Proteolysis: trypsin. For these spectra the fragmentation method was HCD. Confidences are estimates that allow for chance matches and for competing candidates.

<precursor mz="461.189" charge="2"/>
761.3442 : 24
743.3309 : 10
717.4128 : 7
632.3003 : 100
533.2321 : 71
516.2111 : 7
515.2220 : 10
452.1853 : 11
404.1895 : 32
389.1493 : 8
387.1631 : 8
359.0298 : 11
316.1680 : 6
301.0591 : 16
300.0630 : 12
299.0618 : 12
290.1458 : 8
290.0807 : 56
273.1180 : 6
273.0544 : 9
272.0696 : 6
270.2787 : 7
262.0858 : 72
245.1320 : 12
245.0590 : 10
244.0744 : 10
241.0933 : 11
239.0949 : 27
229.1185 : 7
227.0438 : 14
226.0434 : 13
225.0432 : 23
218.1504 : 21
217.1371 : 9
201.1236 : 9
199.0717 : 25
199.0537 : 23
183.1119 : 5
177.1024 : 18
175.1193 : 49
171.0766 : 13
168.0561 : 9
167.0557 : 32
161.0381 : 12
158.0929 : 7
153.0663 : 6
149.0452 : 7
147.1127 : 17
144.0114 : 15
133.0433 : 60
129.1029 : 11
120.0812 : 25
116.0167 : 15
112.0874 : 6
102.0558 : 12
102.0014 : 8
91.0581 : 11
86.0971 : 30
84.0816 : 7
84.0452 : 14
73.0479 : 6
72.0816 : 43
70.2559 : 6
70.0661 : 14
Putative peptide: C[Carbamidomethyl]EVENDR (99%)
PTMs: carbamidomethylation on C1 | Backbone bonds with an ion: 6 of 6 | Neutral mass: 920.363 Da
Ion assignments:
| m/z | ion |
|---|---|
| 175.1193 | y1+ |
| 290.1458 | y2+ |
| 404.1895 | y3+ |
| 533.2321 | y4+ |
| 632.3003 | y5+ |
| 761.3442 | y6+ |
| 290.0807 | b2+ |
| 389.1493 | b3+ |
| 158.0929 | y1-NH3+ |
| 273.1180 | y2-NH3+ |
| 387.1631 | y3-NH3+ |
| 515.2220 | y4-H2O+ |
| 516.2111 | y4-NH3+ |
| 743.3309 | y6-H2O+ |
| 272.0696 | b2-H2O+ |
| 133.0433 | a1+ |
| 262.0858 | a2+ |
| 452.1853 | precursor-H2O++ |
| 201.1236 | EV-CO internal |
| 229.1185 | EV internal |
| 72.0816 | immonium V |
| 84.0452 | immonium E-H2O |
| 102.0558 | immonium E |
| 112.0874 | immonium R-NH3 |